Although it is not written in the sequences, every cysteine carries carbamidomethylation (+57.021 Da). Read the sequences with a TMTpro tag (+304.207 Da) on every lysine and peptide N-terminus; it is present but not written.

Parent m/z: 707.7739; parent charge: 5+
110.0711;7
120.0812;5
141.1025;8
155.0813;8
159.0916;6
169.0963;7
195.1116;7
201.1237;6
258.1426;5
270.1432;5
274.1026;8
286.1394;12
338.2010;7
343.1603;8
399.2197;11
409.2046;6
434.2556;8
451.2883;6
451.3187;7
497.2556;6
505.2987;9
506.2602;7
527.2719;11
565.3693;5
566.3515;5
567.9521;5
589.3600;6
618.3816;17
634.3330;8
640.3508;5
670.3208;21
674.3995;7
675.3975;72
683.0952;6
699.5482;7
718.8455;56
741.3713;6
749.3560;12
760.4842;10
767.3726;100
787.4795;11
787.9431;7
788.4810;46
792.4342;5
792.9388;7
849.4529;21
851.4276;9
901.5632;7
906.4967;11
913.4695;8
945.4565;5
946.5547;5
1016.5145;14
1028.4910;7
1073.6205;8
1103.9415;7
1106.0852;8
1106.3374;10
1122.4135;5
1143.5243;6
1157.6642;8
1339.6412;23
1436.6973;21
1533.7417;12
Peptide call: EALGIIGDISTATVSTPAPPPVDDSWIQHSR - 99%
Elemental formula: C150[13C]7H249N39[15N]2O51 | Calculated mass: 3533.8327 Da | Explained intensity: 67% | Bond coverage: 17 of 30 | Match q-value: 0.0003 | From protein: Dynamin-3 (DNM3, Q9UQ16) | Location: 737-767 | Species: Homo sapiens | Precursor neutral mass: 3533.833 Da | Residues the ladder does not order: G7-D8, I9-V14, S15-T16, P17-A18, P21-V22, S25-W26, Q28-R31
Interpreted peaks: 110.0711 is Imm-H, 141.1025 is PA-CO internal, 159.0916 is Imm-W, 169.0963 is PA internal, 195.1116 is PP internal, 201.1237 is IS internal, 270.1432 is TPA internal, 286.1394 is IGD internal, 434.2556 is b1+, 505.2987 is b2+, 506.2602 is PPPVD internal, 527.2719 is y4+, 567.9521 is y15+++, 618.3816 is b3+, 640.3508 is y5+, 670.3208 is y11++, 675.3975 is b4+, 718.8455 is y12++, 760.4842 is a5+, 767.3726 is y13++, 788.4810 is b5+, 851.4276 is y15++, 901.5632 is b6+, 913.4695 is y7+, 945.4565 is y17++, 1028.4910 is y8+, 1073.6205 is b8+, 1143.5243 is y9+, 1339.6412 is y11+, 1436.6973 is y12+, 1533.7417 is y13+

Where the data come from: Origin (species): Homo sapiens. The sample: run type: fraction series; material: spinal cord tissue; extract: high-pH reversed-phase peptide fraction; fraction: 87. Protease for the digest: trypsin. The peptide ions were fragmented by HCD; the mass spectrometer was Orbitrap Astral.